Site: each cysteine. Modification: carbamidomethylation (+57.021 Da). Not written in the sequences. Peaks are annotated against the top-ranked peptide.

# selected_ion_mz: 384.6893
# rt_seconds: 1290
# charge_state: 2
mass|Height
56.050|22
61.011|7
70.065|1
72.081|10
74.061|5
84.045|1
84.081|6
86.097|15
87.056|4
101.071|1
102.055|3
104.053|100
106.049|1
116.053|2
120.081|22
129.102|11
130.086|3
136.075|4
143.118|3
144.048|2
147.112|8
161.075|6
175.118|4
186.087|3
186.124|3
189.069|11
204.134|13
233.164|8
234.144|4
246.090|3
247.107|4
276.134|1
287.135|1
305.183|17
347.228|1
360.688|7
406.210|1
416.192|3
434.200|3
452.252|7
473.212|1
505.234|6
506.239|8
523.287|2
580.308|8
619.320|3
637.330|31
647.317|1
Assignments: y(1) (147.112), y(2) (204.134), y(3) (305.183), y(4) (452.252), y(5) (523.287), y(6) (580.308), y(7) (637.330), b(2) (189.069), b(3) (246.090), y(1)-H2O (129.102), y(1)-NH3 (130.086), y(2)-H2O (186.124), y(7)-H2O (619.320), a(2) (161.075), int. GGA (186.087), int. GAF (276.134), T immonium (74.061), K-NH3 immonium (84.081), M immonium (104.053), F immonium (120.081)
First choice: MGGAFTGK
Confidence: 99%
Other possibilities: n/a
PTMs: none; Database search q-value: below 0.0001; Protein match: Uncharacterized protein (100115937, A0A7M7GG25); Location: 21-28; Taxon: Nasonia vitripennis; Observed mass: 767.364 Da

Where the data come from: In terms of species, the sample is from Nasonia vitripennis. Digestion protease: trypsin. Instrument | Q Exactive HF.